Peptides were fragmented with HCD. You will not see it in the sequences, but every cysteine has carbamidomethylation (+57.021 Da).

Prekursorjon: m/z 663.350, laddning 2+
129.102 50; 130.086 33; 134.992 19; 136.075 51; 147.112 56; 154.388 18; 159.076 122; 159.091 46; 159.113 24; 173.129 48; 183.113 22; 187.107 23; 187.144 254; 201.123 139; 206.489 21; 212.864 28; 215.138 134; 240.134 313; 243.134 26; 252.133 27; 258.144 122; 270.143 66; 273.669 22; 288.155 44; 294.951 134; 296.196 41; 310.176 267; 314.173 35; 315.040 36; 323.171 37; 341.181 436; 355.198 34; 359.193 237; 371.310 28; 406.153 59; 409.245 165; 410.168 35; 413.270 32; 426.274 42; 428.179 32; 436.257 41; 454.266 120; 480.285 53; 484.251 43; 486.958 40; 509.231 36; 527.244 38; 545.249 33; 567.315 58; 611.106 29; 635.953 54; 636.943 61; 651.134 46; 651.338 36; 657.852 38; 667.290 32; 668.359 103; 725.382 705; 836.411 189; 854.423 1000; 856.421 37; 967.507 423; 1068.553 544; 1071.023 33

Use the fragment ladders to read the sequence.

The precursor sits at m/z 663.350 with charge 2+, so the neutral mass is 1324.685 Da.

In the y series, reading runs from the C-terminus and begins at water plus a proton (19.018):
y1 147.112: +128.094 = K
y2 310.176: +163.064 = Y
y3 409.245: +99.069 = V
y4 480.285: +71.040 = A
y5 567.315: +87.030 = S
y6 668.359: +101.044 = T
y7 725.382: +57.023 = G
y8 854.423: +129.041 = E
y9 967.507: +113.084 = L/I
y10 1068.553: +101.046 = T
From the final y ion to the whole peptide (MH+): 257.14 = a gap that could be E + K, or R + T

b series, reading in from the N-terminus, initial value a proton (1.007):
b2 159.076: +158.069 = a gap that could be A + S, or G + T
b3 258.144: +99.068 = V
b4 359.193: +101.049 = T

Sequence with mass gaps: <gap 158.069>VTLEGTSAVYK. L is written for L/I.

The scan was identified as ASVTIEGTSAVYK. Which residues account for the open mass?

158.069: AS, 158.069 by calculation
The peptide's calculated mass is 1324.687 Da.

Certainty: very high, 99%
Fragment assignments: 147.112 = y1, 310.176 = y2, 409.245 = y3, 480.285 = y4, 567.315 = y5, 668.359 = y6, 725.382 = y7, 854.423 = y8, 967.507 = y9, 1068.553 = y10, 159.076 = b2, 258.144 = b3, 359.193 = b4, 129.102 = y1-H2O, 130.086 = y1-NH3, 651.338 = y6-NH3, 836.411 = y8-H2O, 240.134 = b3-H2O, 341.181 = b4-H2O, 454.266 = b5-H2O, 159.113 = int(SV-CO), 173.129 = int(VT-CO), 183.113 = int(VT-H2O), 187.107 = int(SV), 187.144 = int(TI-CO), 201.123 = int(VT), 215.138 = int(TI), 243.134 = int(IE), 270.143 = int(SVT-H2O), 288.155 = int(SVT), 136.075 = immonium Y